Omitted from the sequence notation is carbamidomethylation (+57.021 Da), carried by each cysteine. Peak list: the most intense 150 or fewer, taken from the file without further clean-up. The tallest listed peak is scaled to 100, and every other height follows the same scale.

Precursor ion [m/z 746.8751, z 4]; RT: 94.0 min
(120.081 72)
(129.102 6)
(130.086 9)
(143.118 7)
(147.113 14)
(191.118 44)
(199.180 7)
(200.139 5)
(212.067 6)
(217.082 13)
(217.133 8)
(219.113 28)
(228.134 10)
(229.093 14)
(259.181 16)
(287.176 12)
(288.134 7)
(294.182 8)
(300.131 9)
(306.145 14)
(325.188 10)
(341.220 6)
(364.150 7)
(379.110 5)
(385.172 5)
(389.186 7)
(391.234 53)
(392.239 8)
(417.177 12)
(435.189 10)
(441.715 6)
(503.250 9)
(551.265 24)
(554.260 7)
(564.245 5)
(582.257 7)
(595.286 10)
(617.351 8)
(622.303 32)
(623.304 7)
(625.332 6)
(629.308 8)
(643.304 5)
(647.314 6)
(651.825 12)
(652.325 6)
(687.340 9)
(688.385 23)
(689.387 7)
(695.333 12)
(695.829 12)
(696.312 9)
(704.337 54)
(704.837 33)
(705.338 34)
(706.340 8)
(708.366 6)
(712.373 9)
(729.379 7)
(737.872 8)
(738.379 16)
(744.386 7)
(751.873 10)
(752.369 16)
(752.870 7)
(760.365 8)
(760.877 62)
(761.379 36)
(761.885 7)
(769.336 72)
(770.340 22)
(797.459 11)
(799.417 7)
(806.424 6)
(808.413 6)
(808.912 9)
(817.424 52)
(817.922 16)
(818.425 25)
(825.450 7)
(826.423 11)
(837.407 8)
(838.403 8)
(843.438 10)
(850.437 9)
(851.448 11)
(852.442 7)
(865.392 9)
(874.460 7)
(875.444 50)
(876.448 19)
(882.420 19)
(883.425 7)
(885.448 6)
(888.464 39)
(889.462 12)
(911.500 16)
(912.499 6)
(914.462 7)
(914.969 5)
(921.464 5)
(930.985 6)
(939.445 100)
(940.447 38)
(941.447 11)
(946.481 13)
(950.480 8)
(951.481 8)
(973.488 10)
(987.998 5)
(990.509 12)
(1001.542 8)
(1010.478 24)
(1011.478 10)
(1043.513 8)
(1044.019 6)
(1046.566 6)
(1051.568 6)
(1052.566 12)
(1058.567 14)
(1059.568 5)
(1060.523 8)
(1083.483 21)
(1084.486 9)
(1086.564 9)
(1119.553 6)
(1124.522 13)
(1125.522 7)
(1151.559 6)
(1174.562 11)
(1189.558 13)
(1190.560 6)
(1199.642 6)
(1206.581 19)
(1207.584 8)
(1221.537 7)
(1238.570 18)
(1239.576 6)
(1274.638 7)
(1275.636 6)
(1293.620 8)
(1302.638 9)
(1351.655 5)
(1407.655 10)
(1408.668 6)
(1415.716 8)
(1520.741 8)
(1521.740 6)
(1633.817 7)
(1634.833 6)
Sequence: FASEFNSSGRPLNILINNAGIM(ox)ACPFK
Probability correct: 99%
Modified residues: oxidation on M22
Calculated mass: 2983.4684 Da
Error: +1.0 ppm
Share of listed intensity explained: 70%
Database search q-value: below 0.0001
Precursor neutral mass: 2983.471 Da
Residues the ladder does not order: N6-R10, P11-L12
Assignments: 120.08 [imm(F)], 129.10 [y1-H2O], 130.09 [y1-NH3], 147.11 [y1], 191.12 [a2], 200.14 [int LN-CO], 217.08 [int SE], 219.11 [b2], 228.13 [int LN], 229.09 [int NN], 288.13 [b3-H2O], 294.18 [y2], 300.13 [int NNA], 306.15 [b3], 325.19 [int PLN], 341.22 [int LNI], 364.15 [int SEF], 379.11 [int M(ox)AC], 385.17 [y6++], 389.19 [int AGIM(ox)], 391.23 [y3], 392.24 [y3 isotope], 417.18 [b4-H2O], 435.19 [b4], 441.72 [y7++], 551.27 [y4], 554.26 [a5], 564.25 [b5-H2O], 582.26 [b5], 622.30 [y5], 623.30 [y5 isotope], 647.31 [b12++], 695.33 [b13-H2O++], 695.83 [b13-H2O++ isotope], 704.34 [b13++], 704.84 [b13++ isotope], 705.34 [y6-CH4SO], 706.34 [y6-CH4SO isotope], 751.87 [b14-H2O++], 752.37 [b14-NH3++], 752.87 [b14-NH3++ isotope], 760.88 [b14++], 761.38 [b14++ isotope], 761.89 [b14++ 2nd isotope], 769.34 [y6], 770.34 [y6 isotope], 808.41 [b15-H2O++], 808.91 [b15-NH3++], 817.42 [b15++], 817.92 [b15++ isotope], 818.43 [y7-CH4SO], 865.39 [y7-NH3], 875.44 [y8-CH4SO], 876.45 [y8-CH4SO isotope], 882.42 [y7], 883.43 [y7 isotope], 930.99 [b17++], 939.45 [y8], 940.45 [y8 isotope], 941.45 [y8 2nd isotope], 946.48 [y26+++], 988.00 [b18++], 1010.48 [y9], 1011.48 [y9 isotope], 1043.51 [b20-NH3++], 1044.02 [b20-NH3++ isotope], 1060.52 [y10-CH4SO], 1083.48 [b10], 1084.49 [b10 isotope], 1124.52 [y10], 1125.52 [y10 isotope], 1174.56 [y11-CH4SO], 1221.54 [y11-NH3], 1238.57 [y11], 1239.58 [y11 isotope], 1293.62 [b12], 1351.66 [y12], 1407.66 [b13], 1408.67 [b13 isotope], 1520.74 [b14], 1521.74 [b14 isotope], 1633.82 [b15], 1634.83 [b15 isotope]

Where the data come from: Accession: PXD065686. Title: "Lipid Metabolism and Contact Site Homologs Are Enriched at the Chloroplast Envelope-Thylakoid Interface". The biological source of the sample is Lathyrus oleraceus. Recorded for this sample: material: chloroplast membrane fraction; extract: sucrose gradient membrane fraction, in-gel tryptic digest. For digestion, trypsin was used. Run on Orbitrap Eclipse.